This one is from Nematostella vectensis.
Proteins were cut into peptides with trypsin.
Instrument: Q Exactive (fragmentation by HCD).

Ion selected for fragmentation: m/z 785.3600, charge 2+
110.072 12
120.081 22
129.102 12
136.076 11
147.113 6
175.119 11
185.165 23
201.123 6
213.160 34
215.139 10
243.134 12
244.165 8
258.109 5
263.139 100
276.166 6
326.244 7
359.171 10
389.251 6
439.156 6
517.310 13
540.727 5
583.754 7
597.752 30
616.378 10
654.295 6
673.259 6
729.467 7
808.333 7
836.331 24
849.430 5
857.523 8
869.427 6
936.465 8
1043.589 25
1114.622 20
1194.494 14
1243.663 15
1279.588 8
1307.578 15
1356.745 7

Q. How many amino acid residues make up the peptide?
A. 13 residues.

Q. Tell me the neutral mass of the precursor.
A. 1568.705 Da; that is (m/z − 1.00728) times 2.

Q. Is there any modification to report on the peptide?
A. The answer is no.

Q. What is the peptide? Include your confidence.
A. DGEHPHYPFNIPF [secure]

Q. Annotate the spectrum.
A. 110.072 [immonium H], 120.081 [immonium F], 136.076 [immonium Y], 263.139 [y2], 359.171 [PFN internal], 439.156 [b4], 540.727 [b9++], 597.752 [b10++], 654.295 [b11++], 808.333 [a7], 836.331 [b7], 1194.494 [b10], 1279.588 [a11], 1307.578 [b11]
Likely co-fragmented peptide: VLLEAGEQLVQLTR, 2+, precursor 784.95. Ions: 175.119 [y1], 213.160 [b2], 276.166 [y2], 326.244 [b3], 389.251 [y3], 517.310 [y4], 616.378 [y5], 857.523 [y7], 1043.589 [y9], 1114.622 [y10], 1243.663 [y11], 1356.745 [y12]